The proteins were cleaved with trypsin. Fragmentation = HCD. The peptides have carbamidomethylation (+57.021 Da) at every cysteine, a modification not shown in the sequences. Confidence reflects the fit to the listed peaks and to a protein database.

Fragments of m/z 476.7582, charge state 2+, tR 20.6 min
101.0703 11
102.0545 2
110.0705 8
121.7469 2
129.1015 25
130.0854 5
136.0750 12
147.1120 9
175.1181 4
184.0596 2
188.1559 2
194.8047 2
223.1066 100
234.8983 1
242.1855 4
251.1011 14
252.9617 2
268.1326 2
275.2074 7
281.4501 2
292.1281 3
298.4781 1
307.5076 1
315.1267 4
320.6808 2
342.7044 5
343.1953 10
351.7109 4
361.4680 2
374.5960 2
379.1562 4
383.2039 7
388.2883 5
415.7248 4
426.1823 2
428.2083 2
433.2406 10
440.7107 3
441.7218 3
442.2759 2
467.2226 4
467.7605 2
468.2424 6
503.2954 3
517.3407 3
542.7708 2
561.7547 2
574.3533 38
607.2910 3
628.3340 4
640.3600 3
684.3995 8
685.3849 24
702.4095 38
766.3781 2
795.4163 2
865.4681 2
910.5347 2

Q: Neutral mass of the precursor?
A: First m/z − 1.00728, then × 2: 951.502 Da.

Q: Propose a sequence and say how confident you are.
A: SYQGELKK (confidence 0.99)

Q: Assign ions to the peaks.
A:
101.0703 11 imm. Q
102.0545 2 imm. E
110.0705 8 ?
121.7469 2 ?
129.1015 25 y(1)-H2O
130.0854 5 y(1)-NH3
136.0750 12 imm. Y
147.1120 9 y(1)
175.1181 4 ?
184.0596 2 ?
188.1559 2 ?
194.8047 2 ?
223.1066 100 a(2)
234.8983 1 ?
242.1855 4 internal LK
251.1011 14 b(2)
252.9617 2 ?
268.1326 2 ?
275.2074 7 y(2)
281.4501 2 ?
292.1281 3 internal YQ
298.4781 1 ?
307.5076 1 ?
315.1267 4 internal QGE
320.6808 2 ?
342.7044 5 y(6)-H2O^2
343.1953 10 y(6)-NH3^2
351.7109 4 y(6)^2
361.4680 2 ?
374.5960 2 ?
379.1562 4 b(3)
383.2039 7 ?
388.2883 5 y(3)
415.7248 4 ?
426.1823 2 ?
428.2083 2 internal QGEL
433.2406 10 y(7)^2
440.7107 3 ?
441.7218 3 ?
442.2759 2 ?
467.2226 4 ?
467.7605 2 p-H2O^2
468.2424 6 p-NH3^2
503.2954 3 ?
517.3407 3 y(4)
542.7708 2 ?
561.7547 2 ?
574.3533 38 y(5)
607.2910 3 ?
628.3340 4 ?
640.3600 3 ?
684.3995 8 y(6)-H2O
685.3849 24 y(6)-NH3
702.4095 38 y(6)
766.3781 2 ?
795.4163 2 ?
865.4681 2 y(7)
910.5347 2 ?

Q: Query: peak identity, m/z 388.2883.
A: The peak at m/z 388.2883 comes from y(3), that is, the last 3 residues (LKK), charge 1+.

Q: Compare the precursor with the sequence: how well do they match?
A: The calculated m/z is 476.7585, so the error is -0.7 ppm.